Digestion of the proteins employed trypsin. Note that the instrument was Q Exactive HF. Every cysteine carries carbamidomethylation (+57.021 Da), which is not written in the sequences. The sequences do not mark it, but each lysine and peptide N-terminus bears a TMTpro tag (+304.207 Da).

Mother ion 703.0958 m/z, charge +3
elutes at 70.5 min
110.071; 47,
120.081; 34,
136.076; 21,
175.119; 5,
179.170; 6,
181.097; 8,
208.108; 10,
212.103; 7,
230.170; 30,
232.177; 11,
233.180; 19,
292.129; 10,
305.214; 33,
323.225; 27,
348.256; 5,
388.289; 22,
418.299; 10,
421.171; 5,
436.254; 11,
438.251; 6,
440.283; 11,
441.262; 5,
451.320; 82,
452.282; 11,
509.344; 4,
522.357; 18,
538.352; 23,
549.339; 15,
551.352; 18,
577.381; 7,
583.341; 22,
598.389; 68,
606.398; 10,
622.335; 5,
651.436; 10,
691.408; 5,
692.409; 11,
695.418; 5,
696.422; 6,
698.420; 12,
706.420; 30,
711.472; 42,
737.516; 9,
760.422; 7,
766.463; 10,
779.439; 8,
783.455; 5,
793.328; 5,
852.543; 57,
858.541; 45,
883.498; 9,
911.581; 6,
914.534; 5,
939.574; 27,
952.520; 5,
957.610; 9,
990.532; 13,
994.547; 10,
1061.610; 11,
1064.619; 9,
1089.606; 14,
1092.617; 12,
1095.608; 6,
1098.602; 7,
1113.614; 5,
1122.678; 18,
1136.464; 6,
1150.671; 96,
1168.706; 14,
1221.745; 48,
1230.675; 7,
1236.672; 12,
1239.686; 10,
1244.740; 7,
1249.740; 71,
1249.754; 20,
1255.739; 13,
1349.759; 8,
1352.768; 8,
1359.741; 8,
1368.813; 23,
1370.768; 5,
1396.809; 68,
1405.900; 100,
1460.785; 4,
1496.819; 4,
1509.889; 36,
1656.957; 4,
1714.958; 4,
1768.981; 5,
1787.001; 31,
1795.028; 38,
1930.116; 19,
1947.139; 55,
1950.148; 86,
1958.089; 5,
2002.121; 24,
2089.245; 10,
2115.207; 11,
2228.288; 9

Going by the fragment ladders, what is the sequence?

The neutral mass of the precursor (m/z 703.0958, 3+) is 2106.266 Da.

From a start of water plus a proton (19.018), the y ions read from the C-terminal end:
y1 451.320: +432.302 = K(+304.21)
y2 598.389: +147.069 = F
y3 711.472: +113.083 = L/I
y4 858.541: +147.069 = F
y5 957.610: +99.069 = V
y7 1168.706: +211.096 = perhaps N + P (order unknown)
y8 1255.739: +87.033 = S
y9 1370.768: +115.029 = D
The whole peptide (MH+) lies 736.50 above the last y ion, matching K(+304.21) with the terminal +304.21

Reading from the N-terminal end, the b series starts at a proton (1.007):
b1 737.516: +736.509 = K(+304.21) with the terminal +304.21
b2 852.543: +115.027 = D
b3 939.574: +87.031 = S
b5 1150.671: +211.097 = perhaps N + P (order unknown)
b6 1249.740: +99.069 = V
b7 1396.809: +147.069 = F
b8 1509.889: +113.080 = L/I
b9 1656.957: +147.068 = F
Taking water and the last b ion from MH+ leaves 432.31 = K(+304.21)

What the steps support is KDS{211.097}VFLFK; they leave the rest open. Each L may be isoleucine.

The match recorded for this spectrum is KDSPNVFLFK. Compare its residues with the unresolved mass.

211.097 = PN (calculated 211.096)
The peptide's calculated mass is 2106.266 Da.

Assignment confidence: 99%
Peak identities: y1 = 451.320; y2 = 598.389; y3 = 711.472; y4 = 858.541; y5 = 957.610; y7 = 1168.706; y8 = 1255.739; y9 = 1370.768; b1 = 737.516; b2 = 852.543; b3 = 939.574; b5 = 1150.671; b6 = 1249.740; b7 = 1396.809; b8 = 1509.889; b9 = 1656.957; a3 = 911.581; a5 = 1122.678; a6 = 1221.745; a7 = 1368.813; imm(F) = 120.081; whole tag = 305.214